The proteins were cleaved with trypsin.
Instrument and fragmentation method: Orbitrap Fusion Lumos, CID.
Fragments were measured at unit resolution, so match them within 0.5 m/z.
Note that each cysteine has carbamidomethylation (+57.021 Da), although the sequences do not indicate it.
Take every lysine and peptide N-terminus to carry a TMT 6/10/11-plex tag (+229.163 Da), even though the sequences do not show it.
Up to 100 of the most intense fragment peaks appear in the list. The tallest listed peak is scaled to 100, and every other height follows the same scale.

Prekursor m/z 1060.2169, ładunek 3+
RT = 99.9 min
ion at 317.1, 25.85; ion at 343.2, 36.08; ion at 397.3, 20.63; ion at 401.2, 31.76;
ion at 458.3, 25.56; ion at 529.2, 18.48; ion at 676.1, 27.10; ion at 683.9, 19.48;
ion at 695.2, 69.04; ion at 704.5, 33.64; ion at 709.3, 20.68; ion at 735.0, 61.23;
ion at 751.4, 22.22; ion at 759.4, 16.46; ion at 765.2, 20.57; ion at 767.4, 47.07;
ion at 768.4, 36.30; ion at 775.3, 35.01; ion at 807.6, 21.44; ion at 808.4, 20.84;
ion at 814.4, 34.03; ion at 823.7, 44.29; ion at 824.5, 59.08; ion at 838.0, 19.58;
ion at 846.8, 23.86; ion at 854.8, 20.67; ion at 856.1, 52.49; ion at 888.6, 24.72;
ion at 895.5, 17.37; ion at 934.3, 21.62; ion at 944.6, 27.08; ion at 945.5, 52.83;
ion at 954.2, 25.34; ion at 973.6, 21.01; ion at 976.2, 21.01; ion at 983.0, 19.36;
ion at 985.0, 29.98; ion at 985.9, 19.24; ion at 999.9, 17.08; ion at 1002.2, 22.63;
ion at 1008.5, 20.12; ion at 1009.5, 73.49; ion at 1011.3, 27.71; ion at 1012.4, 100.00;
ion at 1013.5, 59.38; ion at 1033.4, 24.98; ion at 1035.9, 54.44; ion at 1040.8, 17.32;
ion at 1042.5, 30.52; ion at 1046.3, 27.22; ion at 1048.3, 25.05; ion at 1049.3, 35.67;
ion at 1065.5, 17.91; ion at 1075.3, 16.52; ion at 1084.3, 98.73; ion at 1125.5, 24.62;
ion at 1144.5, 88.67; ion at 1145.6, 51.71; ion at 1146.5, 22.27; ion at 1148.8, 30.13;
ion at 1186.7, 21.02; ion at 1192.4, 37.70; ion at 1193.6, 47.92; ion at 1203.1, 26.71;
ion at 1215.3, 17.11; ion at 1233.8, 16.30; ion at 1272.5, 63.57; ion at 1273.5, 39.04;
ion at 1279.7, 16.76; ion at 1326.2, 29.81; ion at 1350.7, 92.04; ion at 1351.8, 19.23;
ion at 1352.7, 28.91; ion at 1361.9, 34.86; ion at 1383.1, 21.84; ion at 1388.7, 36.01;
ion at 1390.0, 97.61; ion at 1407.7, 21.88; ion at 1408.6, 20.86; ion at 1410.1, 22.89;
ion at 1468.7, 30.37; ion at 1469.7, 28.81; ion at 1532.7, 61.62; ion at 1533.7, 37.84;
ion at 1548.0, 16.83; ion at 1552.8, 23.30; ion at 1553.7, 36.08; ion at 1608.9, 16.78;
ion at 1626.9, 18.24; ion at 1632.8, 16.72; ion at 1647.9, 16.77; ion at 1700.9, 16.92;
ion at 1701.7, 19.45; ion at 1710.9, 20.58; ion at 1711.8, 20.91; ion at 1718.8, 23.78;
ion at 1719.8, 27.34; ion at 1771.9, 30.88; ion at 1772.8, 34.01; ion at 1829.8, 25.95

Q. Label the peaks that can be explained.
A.
  343.2 y3
  458.3 y4
  767.4 y7
  934.3 y8
  1144.5 y10
  1215.3 y11
  1272.5 y12
  1468.7 y14
  735.0 y14^2
  1626.9 y16
  1383.1 y28^2
  317.1 b1
  695.2 b5
  1279.7 b11
  1552.8 b14
  1710.9 b16
  856.1 b16^2
  954.2 b18^2
  846.8 b16-H2O^2
  895.5 b17-H2O^2
  973.6 b19-H2O^2
  983.0 y20-H3PO4^2 or b19^2
  1145.6 y10 M+1
  1273.5 y12 M+1
  1469.7 y14 M+1
  1711.8 b16 M+1

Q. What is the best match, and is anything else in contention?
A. SPPPSPGPLGYSSVGTPVGAPLS[+79.9663]PVLDPAR (confidence 98%)

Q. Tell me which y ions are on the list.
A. y3, y4, y7, y8, y10, y11, y12, y14, y16 and y28.